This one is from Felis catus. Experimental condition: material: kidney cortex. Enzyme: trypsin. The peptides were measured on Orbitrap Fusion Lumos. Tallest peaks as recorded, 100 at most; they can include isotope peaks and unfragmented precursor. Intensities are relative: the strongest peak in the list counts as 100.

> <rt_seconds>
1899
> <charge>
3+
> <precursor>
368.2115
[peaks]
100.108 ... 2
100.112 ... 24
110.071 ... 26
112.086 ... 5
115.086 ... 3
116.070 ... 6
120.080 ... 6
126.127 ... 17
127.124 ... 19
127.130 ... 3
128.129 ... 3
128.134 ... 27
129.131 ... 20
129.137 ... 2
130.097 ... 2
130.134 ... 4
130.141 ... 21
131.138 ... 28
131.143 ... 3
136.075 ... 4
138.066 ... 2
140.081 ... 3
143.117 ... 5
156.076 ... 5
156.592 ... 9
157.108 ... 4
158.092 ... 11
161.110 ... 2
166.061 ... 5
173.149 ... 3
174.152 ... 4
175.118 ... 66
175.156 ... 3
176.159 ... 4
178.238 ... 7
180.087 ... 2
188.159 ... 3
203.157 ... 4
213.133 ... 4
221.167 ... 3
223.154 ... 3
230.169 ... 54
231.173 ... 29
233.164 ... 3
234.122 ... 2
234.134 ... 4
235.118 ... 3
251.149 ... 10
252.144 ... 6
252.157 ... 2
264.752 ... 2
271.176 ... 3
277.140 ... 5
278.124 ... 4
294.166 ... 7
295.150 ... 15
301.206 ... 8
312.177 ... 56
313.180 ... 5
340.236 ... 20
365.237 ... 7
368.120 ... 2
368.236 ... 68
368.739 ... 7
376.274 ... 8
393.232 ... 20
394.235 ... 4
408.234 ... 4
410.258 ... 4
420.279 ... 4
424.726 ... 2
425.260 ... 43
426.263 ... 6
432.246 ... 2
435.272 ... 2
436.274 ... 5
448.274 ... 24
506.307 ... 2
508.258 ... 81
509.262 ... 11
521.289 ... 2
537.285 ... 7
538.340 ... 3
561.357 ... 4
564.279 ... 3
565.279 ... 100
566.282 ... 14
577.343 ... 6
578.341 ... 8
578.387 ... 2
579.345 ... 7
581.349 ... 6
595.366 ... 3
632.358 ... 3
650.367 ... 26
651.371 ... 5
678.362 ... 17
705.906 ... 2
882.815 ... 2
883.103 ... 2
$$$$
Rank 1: [TMT6plex]-YN[Deamidated]GLIHR
Estimated probability: 0.99
Molecular formula: C47[13C]4H80N13[15N]O13
Calculated mass: 1101.6134 Da
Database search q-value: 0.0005
Protein match: Large ribosomal subunit protein eL28 (RPL28, A0ABI7YMG0)
Taxon: Felis catus
Ions assigned: 110.071 [imm. H] | 112.086 [imm. R-NH3] | 126.127 [reporter] | 127.124 [reporter] | 127.130 [reporter] | 128.129 [reporter] | 128.134 [reporter] | 129.131 [reporter] | 129.137 [reporter] | 130.134 [reporter] | 130.141 [reporter] | 131.138 [reporter] | 131.143 [reporter] | 136.075 [imm. Y] | 156.592 [y2++] | 157.108 [y1-H2O] | 158.092 [y1-NH3] | 175.118 [y1] | 213.133 [y3++] | 223.154 [internal IH-CO] | 230.169 [tag ion] | 251.149 [internal IH] | 294.166 [y2-H2O] | 295.150 [y2-NH3] | 312.177 [y2] | 313.180 [y2 isotope] | 365.237 [a1] | 393.232 [b1] | 394.235 [b1 isotope] | 408.234 [y3-NH3] | 425.260 [y3] | 426.263 [y3 isotope] | 508.258 [b2] | 509.262 [b2 isotope] | 537.285 [a3] | 538.340 [y4] | 565.279 [b3] | 566.282 [b3 isotope] | 578.341 [y5-NH3] | 595.366 [y5] | 650.367 [a4] | 651.371 [a4 isotope] | 678.362 [b4]